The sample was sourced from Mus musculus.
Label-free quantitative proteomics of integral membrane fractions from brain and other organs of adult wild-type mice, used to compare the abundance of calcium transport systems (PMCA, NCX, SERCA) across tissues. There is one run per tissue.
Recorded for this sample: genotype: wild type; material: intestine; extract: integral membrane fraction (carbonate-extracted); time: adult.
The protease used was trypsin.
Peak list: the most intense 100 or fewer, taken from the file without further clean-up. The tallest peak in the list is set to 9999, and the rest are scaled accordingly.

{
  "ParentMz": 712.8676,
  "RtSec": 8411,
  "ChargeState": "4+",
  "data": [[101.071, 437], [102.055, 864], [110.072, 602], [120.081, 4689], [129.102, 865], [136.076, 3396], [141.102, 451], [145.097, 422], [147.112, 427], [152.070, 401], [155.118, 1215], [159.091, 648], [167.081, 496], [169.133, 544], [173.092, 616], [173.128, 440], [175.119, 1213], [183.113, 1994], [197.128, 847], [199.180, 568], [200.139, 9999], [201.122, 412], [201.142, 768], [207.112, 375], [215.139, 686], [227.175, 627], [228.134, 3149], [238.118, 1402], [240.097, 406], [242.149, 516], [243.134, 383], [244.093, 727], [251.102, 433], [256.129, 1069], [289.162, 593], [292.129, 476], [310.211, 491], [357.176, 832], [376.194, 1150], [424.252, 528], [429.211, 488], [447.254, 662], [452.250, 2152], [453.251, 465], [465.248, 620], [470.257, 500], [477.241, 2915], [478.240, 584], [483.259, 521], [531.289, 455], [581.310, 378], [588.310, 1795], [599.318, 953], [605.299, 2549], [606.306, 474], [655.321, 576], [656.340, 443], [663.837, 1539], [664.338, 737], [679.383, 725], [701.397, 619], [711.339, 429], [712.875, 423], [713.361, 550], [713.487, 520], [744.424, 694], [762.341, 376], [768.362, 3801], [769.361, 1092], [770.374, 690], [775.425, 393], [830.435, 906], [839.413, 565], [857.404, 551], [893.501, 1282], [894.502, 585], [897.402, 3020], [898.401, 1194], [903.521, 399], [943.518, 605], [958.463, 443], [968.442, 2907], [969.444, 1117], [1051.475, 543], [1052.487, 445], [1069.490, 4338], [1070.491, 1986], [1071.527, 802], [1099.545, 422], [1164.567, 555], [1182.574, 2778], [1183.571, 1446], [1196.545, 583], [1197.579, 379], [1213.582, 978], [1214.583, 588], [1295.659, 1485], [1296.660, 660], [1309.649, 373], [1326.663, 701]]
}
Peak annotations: a2 200.139 | immonium F 120.081 | y9 1069.490 | y6 768.362 | immonium Y 136.076 | b2 228.134 | y7 897.402 | y4 477.241 | y8 968.442 | y10 1182.574 | y5 605.299 | int(PSAPV) 452.250 | int(SI-H2O) 183.113 | y9 isotope 1070.491 | y11 1295.659 | y10 isotope 1183.571 | int(PSA-H2O) 238.118 | y1 175.119 | y7 isotope 898.401 | y3 376.194 | y8 isotope 969.444 | y6 isotope 769.361 | int(PSA) 256.129 | int(PSAPVF) 599.318 | immonium E 102.055 | int(PV) 197.128 | int(IEN) 357.176 | a2 isotope 201.142 | int(EN) 244.093 | b7 679.383 | b13 1326.663 | int(LT) 215.139 | y11 isotope 1296.660 | int(IL) 227.175 | b5-H2O 465.248 | int(TA) 173.092 | y2 289.162 | y4 isotope 478.240 | int(IL-CO) 199.180 | y10-H2O 1164.567 | int(PV-CO) 169.133 | y9-H2O 1051.475 | b5 483.259 | int(YQ) 292.129 | y5 isotope 606.306 | int(PSAPV) isotope 453.251 | y9-H2O isotope 1052.487 | int(SI-CO) 173.128 | immonium Q 101.071 | int(TA-CO) 145.097 | int(SI) 201.122 | int(IE) 243.134 | b13-NH3 1309.649
Putative peptide: NLPSAPVFGNSIENILLTAEYQTSNR [99%]
Modified residues: none
Share of listed intensity explained: 73%
Neutral mass: 2847.441 Da